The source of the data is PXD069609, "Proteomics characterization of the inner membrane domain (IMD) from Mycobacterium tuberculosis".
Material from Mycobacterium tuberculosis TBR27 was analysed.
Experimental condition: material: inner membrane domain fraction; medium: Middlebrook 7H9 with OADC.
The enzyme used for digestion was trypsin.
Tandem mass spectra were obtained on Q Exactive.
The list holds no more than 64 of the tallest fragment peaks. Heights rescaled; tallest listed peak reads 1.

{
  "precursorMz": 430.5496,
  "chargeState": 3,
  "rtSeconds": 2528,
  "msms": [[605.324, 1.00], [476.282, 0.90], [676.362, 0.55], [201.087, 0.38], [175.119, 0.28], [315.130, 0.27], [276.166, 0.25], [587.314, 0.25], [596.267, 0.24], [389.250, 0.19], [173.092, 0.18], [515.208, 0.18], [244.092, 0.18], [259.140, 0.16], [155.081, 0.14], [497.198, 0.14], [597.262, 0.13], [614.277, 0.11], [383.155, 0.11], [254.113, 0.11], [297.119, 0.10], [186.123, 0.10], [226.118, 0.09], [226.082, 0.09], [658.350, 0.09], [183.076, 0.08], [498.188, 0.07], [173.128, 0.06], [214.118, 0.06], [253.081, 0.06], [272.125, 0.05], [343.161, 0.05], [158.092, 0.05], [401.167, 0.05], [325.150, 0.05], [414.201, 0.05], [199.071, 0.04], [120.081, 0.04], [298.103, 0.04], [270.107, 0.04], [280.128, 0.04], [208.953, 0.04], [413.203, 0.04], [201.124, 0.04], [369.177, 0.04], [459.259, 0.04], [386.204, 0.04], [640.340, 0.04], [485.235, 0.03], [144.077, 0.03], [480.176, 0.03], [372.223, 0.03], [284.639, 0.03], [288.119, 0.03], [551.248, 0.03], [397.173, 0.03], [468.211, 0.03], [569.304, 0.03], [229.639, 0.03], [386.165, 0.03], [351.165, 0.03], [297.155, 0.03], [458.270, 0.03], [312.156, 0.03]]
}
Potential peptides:
1) EAAENVAESLTR (confidence 99%)
Calculated monoisotopic mass: 1288.6259 Da | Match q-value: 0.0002 | Protein match: Single-stranded DNA-binding protein (ssb, P9WGD5) | Protein's organism: Mycobacterium tuberculosis
Annotated peaks:
- y1-NH3, 158.09
- a2, 173.09
- SL-CO internal, 173.13
- y1, 175.12
- b2-H2O, 183.08
- y3-H2O^2, 186.12
- b2, 201.09
- SL internal, 201.12
- NV internal, 214.12
- EN-H2O internal, 226.08
- y4-H2O^2, 229.64
- EN internal, 244.09
- b3-H2O, 254.11
- y2-NH3, 259.14
- AES-H2O internal, 270.11
- b3, 272.13
- y2, 276.17
- AES internal, 288.12
- AEN-H2O internal, 297.12
- AEN internal, 315.13
- ENV-H2O internal, 325.15
- ENV internal, 343.16
- y3-NH3, 372.22
- b4-H2O, 383.16
- AAEN internal, 386.17
- y3, 389.25
- b4, 401.17
- AENV internal, 414.20
- y4-H2O, 458.27
- y4-NH3, 459.26
- y4, 476.28
- b5-H2O, 497.20
- b5, 515.21
- y5-H2O, 587.31
- b6-H2O, 596.27
- b6-H2O 13C, 597.26
- y5, 605.32
- b6, 614.28
- y6-H2O, 658.35
- y6, 676.36